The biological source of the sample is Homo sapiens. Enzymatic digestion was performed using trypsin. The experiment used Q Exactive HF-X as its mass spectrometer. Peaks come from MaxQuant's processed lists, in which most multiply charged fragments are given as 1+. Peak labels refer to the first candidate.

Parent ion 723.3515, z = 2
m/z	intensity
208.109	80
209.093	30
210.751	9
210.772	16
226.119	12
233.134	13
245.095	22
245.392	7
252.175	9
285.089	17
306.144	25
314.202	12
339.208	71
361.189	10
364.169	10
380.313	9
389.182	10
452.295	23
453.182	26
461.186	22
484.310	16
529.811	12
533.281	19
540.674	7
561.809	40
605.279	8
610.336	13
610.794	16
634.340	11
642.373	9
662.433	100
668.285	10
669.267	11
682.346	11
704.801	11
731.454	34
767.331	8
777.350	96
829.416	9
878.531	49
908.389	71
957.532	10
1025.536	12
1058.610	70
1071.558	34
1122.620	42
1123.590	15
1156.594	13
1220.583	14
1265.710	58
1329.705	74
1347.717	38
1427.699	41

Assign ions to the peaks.
y2 = 252.18 | y3 = 339.21 | y4 = 452.30 | y6 = 662.43 | y7 = 829.42 | y10 = 1220.58 | y10^2 = 610.79 | b2 = 226.12 | y7-H3PO4 = 731.45 | y8-H3PO4 = 878.53 | y10-H3PO4 = 1122.62 | y10-H3PO4^2 = 561.81 | y11-H3PO4^2 = 610.34 | b2-H2O = 208.11 | b2-NH3 = 209.09 | b3-NH3 = 306.14 | b4-NH3 = 453.18 | PM[+15.9949] internal = 245.10

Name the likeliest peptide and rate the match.
QPPM[+15.9949]FS[+79.9663]PLISAR[+6.0201], very high

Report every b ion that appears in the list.
b2.

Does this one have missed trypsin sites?
Zero missed sites.